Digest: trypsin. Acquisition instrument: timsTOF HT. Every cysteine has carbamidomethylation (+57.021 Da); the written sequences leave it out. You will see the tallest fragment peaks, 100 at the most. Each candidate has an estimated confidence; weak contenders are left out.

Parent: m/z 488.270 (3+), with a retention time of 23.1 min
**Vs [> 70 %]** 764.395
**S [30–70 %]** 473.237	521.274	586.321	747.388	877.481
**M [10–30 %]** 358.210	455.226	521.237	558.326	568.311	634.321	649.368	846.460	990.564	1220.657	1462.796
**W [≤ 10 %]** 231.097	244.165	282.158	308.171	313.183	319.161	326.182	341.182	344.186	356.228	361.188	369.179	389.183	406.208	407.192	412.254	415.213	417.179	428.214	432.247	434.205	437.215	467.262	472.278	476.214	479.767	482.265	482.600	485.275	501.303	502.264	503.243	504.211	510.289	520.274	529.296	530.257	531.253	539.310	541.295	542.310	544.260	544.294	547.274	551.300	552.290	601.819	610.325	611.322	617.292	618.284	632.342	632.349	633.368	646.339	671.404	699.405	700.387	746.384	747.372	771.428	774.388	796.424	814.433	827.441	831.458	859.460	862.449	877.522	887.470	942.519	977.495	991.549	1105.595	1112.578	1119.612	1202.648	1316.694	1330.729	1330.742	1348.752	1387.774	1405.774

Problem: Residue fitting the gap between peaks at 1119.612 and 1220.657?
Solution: The difference is 101.045, which corresponds to threonine (T), residue mass 101.048.

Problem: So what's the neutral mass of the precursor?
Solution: (m/z − 1.00728) × 3 = 1461.788 Da.

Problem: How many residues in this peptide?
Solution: 13 amino acid residues.

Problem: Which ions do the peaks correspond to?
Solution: {"y(2)": 244.165, "y(3)": 358.210, "y(4)": 521.274, "y(5)": 649.368, "y(6)": 764.395, "y(7)": 877.481, "y(8)": 990.564, "y(9)": 1119.612, "y(10)": 1220.657, "y(11)": 1348.752, "y(12)": 1405.774, "b(5)": 473.237, "b(6)": 586.321, "b(7)": 699.405, "b(8)": 814.433, "b(10)": 1105.595, "b(11)^2": 610.325, "b(12)": 1316.694, "y(3)-17": 341.182, "y(5)-17": 632.342, "y(6)-18": 746.384, "y(6)-17": 747.372, "y(9)-18^2": 551.300, "y(10)-18": 1202.648, "y(11)-18": 1330.742, "y(12)-18": 1387.774, "b(4)-18": 326.182, "b(5)-18": 455.226, "b(6)-18": 568.311, "b(8)-18": 796.424, "b(10)-18^2": 544.294, "a(6)": 558.326, "precursor-18^3": 482.265, "precursor-17^3": 482.600, "precursor": 1462.796, "int TE": 231.097, "int TEI": 344.186, "int KYN": 406.208, "int DKY": 407.192, "int KTEI": 472.278, "int DKYN": 521.237}

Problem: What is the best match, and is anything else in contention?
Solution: GGKTEIIDKYNPK (confidence 0.99)

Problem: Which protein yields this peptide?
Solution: RHS repeat-associated core domain-containing protein (D1632_15395, A0A3M7L9P9), residues 1038 to 1050.

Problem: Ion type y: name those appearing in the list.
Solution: y2, y3, y4, y5, y6, y7, y8, y9, y10, y11 and y12.

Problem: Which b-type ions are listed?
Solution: b5, b6, b7, b8, b10, b11 and b12.